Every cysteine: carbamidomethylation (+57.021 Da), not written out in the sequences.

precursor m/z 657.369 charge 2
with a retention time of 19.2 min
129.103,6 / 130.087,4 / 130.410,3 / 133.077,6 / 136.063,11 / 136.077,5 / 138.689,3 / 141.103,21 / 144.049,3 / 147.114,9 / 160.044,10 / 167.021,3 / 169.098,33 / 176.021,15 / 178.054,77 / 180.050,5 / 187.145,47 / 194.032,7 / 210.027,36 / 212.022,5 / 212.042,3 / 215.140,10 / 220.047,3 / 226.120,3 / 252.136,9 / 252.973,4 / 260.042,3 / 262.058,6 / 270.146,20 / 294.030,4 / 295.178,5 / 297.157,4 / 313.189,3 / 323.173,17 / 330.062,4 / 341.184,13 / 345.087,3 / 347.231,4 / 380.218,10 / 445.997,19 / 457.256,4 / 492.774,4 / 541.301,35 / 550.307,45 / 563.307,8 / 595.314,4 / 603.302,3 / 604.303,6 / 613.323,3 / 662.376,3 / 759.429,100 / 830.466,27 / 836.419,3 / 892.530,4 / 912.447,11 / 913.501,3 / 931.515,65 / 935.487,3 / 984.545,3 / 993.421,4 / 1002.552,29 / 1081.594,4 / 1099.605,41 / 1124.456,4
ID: TLPATAPVSETVK
Posterior probability: 99%
Alternatives: none
Mods: none; Chemical formula: C58H100N14O20; Theoretical neutral mass: 1312.7238 Da; Source protein: Chemotaxis protein CheA (cheA, Q1PXP0); Location: 216-228; Order not fixed by the main ion series: T1-L2, S9-E10, T11-V12
Labelled peaks:
129.103  y1-H2O
130.087  y1-NH3
141.103  internal PA-CO
147.114  y1
169.098  internal PA
187.145  a2
215.140  b2
252.136  internal PAT-H2O
270.146  internal PAT
341.184  internal PATA
347.231  y3
380.218  y7^2
457.256  y9-H2O^2
492.774  y10-H2O^2
541.301  y11-H2O^2
550.307  y11^2
563.307  y5
613.323  internal PVSETV
662.376  y6
759.429  y7
830.466  y8
913.501  y9-H2O
931.515  y9
984.545  y10-H2O
1002.552  y10
1081.594  y11-H2O
1099.605  y11

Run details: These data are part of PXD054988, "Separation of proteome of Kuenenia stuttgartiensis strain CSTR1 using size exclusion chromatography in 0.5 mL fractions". The sample originates from Candidatus Kuenenia stuttgartensis. Sample conditions: run type: fraction series; strain: CSTR1; material: cell extract; extract: size exclusion fraction F4 (0.5 mL); fraction: F4. Enzyme used for proteolysis: trypsin. For these measurements the instrument was Orbitrap Fusion and fragmentation was done by HCD.